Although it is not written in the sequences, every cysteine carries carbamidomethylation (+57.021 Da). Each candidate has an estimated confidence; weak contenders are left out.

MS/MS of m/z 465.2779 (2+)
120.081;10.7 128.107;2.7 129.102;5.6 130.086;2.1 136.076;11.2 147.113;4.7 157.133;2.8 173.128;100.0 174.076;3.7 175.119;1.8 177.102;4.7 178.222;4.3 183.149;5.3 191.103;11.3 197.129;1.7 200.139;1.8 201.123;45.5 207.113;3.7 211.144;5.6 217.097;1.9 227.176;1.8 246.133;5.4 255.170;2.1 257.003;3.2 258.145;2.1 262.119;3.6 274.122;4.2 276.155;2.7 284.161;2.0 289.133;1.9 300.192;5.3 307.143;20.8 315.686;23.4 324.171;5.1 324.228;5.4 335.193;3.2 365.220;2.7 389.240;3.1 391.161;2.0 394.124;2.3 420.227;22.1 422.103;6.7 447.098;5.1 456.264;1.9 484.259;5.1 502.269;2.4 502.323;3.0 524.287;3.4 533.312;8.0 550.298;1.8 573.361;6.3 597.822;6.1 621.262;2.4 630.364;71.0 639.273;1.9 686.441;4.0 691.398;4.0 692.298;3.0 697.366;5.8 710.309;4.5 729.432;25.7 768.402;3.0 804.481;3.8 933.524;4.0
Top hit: SIVPILCK - very high
PTMs: only the fixed ones | Molecular formula: C42H76N10O11S | Monoisotopic mass: 928.5416 Da | Precursor error: -0.4 ppm | Explained intensity: 68% | Cleavages seen: 6 of 7 | Order not fixed by the main ion series: S1-I2
Peak annotations: y1 (147.113), y2 (307.143), y3 (420.227), y4 (533.312), y5 (630.364), y5 2+ (315.686), y6 (729.432), y6 2+ (365.220), b2 (201.123), b3 (300.192), y1-H2O (129.102), y1-NH3 (130.086), y2-H2O (289.133), a2 (173.128), PI-CO internal (183.149), VP internal (197.129), PI internal (211.144), IL internal (227.176), LC internal (274.122), PIL internal (324.228), PILC internal (484.259)

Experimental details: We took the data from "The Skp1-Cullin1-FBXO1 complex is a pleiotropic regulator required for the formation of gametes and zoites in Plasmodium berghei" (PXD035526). Sample from Plasmodium berghei anka. Sample details: strain: ANKA; extract: anti-HA co-immunoprecipitation.